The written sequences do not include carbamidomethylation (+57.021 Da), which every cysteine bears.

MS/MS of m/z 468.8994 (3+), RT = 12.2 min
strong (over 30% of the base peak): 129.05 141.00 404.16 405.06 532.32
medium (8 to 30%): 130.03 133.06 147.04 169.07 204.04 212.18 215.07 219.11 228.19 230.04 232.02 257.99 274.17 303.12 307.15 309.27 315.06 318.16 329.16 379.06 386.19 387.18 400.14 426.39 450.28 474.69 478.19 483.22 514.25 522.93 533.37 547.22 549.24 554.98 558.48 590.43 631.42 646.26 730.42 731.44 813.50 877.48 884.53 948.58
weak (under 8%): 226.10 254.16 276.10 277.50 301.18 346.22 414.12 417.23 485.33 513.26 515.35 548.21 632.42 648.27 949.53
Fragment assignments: 129.05 b2, 147.04 y1, 226.10 b3, 307.15 y2, 329.16 b7-H2O++, 386.19 y3-H2O, 404.16 y3, 474.69 y8++, 514.25 y4-H2O, 532.32 y4, 533.37 y4 M+1, 554.98 y9++, 590.43 y10++, 631.42 y5, 632.42 y5 M+1, 730.42 y6, 731.44 y6 M+1, 877.48 y7, 948.58 y8, 949.53 y8 M+1
Proposed peptide: GAPACAM(ox)VVKPCK
Conf.: secure, 99%
Alternatives: none
Formula: C58H101N17O17S3
Error: +2.9 ppm
Bond coverage: 11 of 12
Precursor neutral mass: 1403.676 Da
Order not fixed by the main ion series: G1-A2

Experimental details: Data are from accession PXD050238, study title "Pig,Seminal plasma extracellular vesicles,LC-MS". Biological source: Sus scrofa domesticus. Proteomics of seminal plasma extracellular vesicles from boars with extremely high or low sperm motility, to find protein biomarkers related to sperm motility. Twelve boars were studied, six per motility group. Recorded for this sample: strain: Yorkshire; material: seminal plasma extracellular vesicles; extract: ultracentrifugation-isolated vesicles, urea lysis, FASP trypsin digest. Proteolysis: trypsin. Instrument = Orbitrap Fusion; fragmentation = HCD. MS2 resolution: low (0.5 m/z tolerance).